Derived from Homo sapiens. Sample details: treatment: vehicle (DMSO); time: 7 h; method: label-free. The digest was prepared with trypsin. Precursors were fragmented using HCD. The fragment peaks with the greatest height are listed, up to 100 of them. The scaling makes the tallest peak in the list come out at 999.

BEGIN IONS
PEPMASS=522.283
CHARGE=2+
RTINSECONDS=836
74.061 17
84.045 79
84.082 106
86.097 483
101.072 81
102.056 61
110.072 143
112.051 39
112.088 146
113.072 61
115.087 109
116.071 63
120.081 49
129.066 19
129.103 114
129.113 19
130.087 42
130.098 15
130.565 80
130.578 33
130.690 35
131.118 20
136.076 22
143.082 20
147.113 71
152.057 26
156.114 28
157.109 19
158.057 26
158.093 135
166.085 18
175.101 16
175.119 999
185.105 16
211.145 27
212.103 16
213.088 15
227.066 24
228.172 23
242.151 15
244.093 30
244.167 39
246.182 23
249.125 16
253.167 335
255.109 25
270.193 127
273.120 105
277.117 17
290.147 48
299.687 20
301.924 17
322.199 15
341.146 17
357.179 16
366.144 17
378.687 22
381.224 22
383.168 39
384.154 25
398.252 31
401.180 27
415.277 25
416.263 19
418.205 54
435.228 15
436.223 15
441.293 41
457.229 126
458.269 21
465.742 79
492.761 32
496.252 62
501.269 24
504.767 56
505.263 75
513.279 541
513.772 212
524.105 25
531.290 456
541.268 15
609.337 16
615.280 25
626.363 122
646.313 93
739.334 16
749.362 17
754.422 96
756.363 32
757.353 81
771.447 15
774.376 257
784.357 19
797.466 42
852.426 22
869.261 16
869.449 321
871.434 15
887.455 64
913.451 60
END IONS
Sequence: LRQDLQDR
Estimated probability: 99%
Other possibilities: none close
Mods: none
Share of listed intensity explained: 71%
Backbone bonds with an ion: 7 of 7
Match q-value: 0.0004
From protein: Nucleoprotein TPR (TPR, P12270)
Residues: 1528-1535
Taxon: Homo sapiens
Assigned peaks: 84.05 [Imm-Q-NH3]; 86.10 [Imm-L/I]; 101.07 [Imm-Q]; 112.09 [Imm-R-NH3]; 129.11 [Imm-R]; 157.11 [y1-H2O+]; 158.09 [y1-NH3+]; 175.12 [y1+]; 242.15 [internal LQ]; 244.09 [internal QD]; 253.17 [b2-NH3+]; 270.19 [b2+]; 273.12 [y2-NH3+]; 290.15 [y2+]; 357.18 [internal QDL]; 378.69 [y6-H2O++]; 381.22 [b3-NH3+]; 398.25 [b3+]; 401.18 [y3-NH3+]; 418.21 [y3+]; 435.23 [b7++]; 457.23 [y7-NH3++]; 465.74 [y7++]; 496.25 [b4-NH3+]; 513.28 [b4+]; 513.77 [p-NH3++]; 531.29 [y4+]; 609.34 [b5-NH3+]; 626.36 [b5+]; 646.31 [y5+]; 754.42 [b6+]; 756.36 [y6-H2O+]; 757.35 [y6-NH3+]; 774.38 [y6+]; 852.43 [b7-NH3+]; 869.45 [b7+]; 913.45 [y7-NH3+]